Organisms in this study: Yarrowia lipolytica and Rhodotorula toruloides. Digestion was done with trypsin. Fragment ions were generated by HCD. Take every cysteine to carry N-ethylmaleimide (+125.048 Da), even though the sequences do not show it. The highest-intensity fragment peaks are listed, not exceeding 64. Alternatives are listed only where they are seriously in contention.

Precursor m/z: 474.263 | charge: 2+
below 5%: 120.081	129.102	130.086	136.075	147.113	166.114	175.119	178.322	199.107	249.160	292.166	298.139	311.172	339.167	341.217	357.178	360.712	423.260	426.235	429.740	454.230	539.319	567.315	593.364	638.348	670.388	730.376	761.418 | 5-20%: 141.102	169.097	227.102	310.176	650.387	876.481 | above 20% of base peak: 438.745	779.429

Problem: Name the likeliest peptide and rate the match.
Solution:
1. APEGGLIYK	confident, 99%

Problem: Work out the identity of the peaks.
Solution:
m/z 438.745: y8^2+
m/z 779.429: y7
m/z 650.387: y6
m/z 141.102: a2
m/z 310.176: y2
m/z 169.097: b2
m/z 876.481: y8
m/z 227.102: int(PE)
m/z 761.418: y7-H2O
m/z 147.113: y1
m/z 199.107: int(PE-CO)
m/z 429.740: y8-H2O^2+
m/z 136.075: immonium Y
m/z 129.102: y1-H2O
m/z 298.139: b3
m/z 423.260: y3
m/z 567.315: int(PEGGLI)
m/z 130.086: y1-NH3
m/z 454.230: int(PEGGL)
m/z 593.364: y5
m/z 357.178: int(EGGL)
m/z 638.348: b7
m/z 292.166: y2-H2O
m/z 341.217: int(GGLI)